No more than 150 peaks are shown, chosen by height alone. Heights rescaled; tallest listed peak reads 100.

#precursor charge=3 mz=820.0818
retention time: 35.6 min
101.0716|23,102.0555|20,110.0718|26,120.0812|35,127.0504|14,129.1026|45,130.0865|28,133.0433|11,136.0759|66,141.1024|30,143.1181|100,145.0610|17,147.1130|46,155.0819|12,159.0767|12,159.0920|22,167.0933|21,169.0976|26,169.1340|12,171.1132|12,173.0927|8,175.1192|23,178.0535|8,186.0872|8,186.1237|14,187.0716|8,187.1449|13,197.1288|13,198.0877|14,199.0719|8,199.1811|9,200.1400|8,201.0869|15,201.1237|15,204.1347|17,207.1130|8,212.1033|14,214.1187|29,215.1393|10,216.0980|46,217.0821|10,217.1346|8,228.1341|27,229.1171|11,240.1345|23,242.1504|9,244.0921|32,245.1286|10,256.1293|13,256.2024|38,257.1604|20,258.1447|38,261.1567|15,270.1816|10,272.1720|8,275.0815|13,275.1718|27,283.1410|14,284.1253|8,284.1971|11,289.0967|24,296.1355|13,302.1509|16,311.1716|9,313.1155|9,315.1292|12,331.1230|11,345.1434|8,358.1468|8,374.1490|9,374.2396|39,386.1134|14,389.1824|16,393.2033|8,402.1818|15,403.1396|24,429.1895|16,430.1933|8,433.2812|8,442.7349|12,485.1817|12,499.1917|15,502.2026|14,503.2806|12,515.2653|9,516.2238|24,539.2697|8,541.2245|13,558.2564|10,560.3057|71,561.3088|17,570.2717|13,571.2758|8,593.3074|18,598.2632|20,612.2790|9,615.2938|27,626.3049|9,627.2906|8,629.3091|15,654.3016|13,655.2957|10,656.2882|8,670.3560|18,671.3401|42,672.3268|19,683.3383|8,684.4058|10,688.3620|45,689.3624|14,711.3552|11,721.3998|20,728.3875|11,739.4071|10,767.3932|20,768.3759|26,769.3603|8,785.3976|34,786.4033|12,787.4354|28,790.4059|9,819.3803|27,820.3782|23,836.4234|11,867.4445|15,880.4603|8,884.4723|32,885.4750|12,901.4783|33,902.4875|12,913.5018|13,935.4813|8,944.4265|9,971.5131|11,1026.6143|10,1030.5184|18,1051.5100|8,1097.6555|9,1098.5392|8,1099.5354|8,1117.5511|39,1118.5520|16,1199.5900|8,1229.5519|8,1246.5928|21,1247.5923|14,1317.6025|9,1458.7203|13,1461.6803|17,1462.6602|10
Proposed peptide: VNC(+57.02)GALIGVLGSAESENVQGEVQK
How sure: 99%
Modified residues: carbamidomethylation on C3 | Chemical formula: C102H172N30O38S | Precursor error: +2.7 ppm | Cleavages seen: 18 of 23 | Measured neutral mass: 2457.224 Da | Residues the ladder does not order: V1-N2, G4-A5, I7-G8, G11-A13
Fragment assignments: 101.0716 imm Q, 102.0555 imm E, 129.1026 y1-18, 130.0865 y1-17, 133.0433 imm C(cam), 147.1130 y1, 186.1237 a2, 198.0877 internal GSA-18, 214.1187 b2, 216.0980 internal GSA, 242.1504 internal GAL, 257.1604 y2-18, 258.1447 y2-17, 270.1816 internal IGV, 275.1718 y2, 284.1971 internal LIG, 289.0967 internal C(+57.02)GA, 313.1155 internal SEN-18, 315.1292 internal QGE, 331.1230 internal SEN, 345.1434 internal GSAE, 374.1490 b3, 374.2396 y3, 402.1818 internal C(+57.02)GAL, 403.1396 internal NC(+57.02)GA, 430.1933 internal SENV, 485.1817 b5-17, 502.2026 b5, 503.2806 y4, 560.3057 y5, 561.3088 y5 isotope, 598.2632 b6-17, 615.2938 b6, 670.3560 y6-18, 671.3401 y6-17, 688.3620 y6, 689.3624 y6 isotope, 711.3552 b7-17, 767.3932 b8-18, 768.3759 b8-17, 785.3976 b8, 786.4033 b8 isotope, 787.4354 y7, 867.4445 b9-17, 884.4723 b9, 885.4750 b9 isotope, 901.4783 y8, 902.4875 y8 isotope, 1030.5184 y9, 1099.5354 y10-18, 1117.5511 y10, 1118.5520 y10 isotope, 1229.5519 y11-17, 1246.5928 y11, 1247.5923 y11 isotope, 1461.6803 y14

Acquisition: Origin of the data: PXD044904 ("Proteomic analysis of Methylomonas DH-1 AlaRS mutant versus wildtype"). This sample is of Methylomonas sp. origin. Experimental condition: strain: DH-1; material: cells; medium: nitrate mineral salts medium with 20% methane. Digestion protease: trypsin. Acquisition details: instrument Q Exactive Plus, fragmentation HCD.